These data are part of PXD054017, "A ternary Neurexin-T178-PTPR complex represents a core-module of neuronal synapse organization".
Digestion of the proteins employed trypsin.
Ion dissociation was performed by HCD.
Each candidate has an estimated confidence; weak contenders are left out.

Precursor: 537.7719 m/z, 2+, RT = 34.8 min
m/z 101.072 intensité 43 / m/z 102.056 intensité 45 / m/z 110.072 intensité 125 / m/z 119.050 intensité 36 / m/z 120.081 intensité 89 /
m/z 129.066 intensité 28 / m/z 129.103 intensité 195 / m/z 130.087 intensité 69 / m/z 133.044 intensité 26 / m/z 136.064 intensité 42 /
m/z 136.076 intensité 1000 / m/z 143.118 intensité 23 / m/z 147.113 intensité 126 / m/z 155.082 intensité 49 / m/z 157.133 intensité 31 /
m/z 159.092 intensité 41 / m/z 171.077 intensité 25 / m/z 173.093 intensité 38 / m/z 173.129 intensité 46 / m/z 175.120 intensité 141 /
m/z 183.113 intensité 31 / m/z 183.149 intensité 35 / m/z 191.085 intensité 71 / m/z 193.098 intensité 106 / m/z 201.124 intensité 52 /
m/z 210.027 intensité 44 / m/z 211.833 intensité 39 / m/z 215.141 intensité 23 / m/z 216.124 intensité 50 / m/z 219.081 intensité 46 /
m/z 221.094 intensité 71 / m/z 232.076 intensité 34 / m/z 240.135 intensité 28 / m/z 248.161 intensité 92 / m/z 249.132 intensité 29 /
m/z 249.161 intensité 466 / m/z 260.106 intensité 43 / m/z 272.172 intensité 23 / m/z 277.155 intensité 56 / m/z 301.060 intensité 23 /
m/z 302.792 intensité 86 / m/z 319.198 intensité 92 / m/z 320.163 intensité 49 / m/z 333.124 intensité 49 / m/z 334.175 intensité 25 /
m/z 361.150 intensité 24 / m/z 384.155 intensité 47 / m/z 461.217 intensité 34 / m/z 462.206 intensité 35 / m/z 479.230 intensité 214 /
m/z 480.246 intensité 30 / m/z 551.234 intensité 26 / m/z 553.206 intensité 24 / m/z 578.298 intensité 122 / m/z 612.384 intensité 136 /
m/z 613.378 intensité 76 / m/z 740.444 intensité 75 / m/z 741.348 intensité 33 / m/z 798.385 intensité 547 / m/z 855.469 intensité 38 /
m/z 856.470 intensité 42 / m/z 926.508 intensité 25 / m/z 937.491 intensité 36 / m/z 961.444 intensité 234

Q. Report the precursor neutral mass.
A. 1073.529 Da, which is the difference m/z − 1.00728 multiplied by 2.

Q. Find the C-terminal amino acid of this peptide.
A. That is lysine (K).

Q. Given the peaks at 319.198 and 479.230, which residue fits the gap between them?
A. Gap of 160.032 observed, consistent with residue mass 160.031 for cysteine (C) with carbamidomethylation.

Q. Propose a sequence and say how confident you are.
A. IYGYVC[Carbamidomethyl]ATK
Confidence: almost certain

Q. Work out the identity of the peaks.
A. Imm-Y 136.076; y7 798.385; a2 249.161; y8 961.444; y4 479.230; y1-H2O 129.103; y1 147.113; y5 578.298; int(YG-CO) 193.098; y2 248.161; y3 319.198; int(YG) 221.094; y1-NH3 130.087; b2 277.155; int(C[Carbamidomethyl]AT) 333.124; int(AT-H2O) 155.082; int(GYV) 320.163; int(YGY) 384.155; int(VC[Carbamidomethyl]) 260.106; int(AT) 173.093; y4-NH3 462.206; int(C[Carbamidomethyl]A) 232.076; y4-H2O 461.217; Imm-C(cam) 133.044; b3 334.175

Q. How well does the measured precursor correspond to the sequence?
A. Referenced to the computed m/z of 537.7681, the error is +7.1 ppm.

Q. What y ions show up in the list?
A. y1, y2, y3, y4, y5, y7 and y8.

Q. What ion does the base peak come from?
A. m/z 136.076 is labelled Imm-Y, which refers to the immonium ion of tyrosine.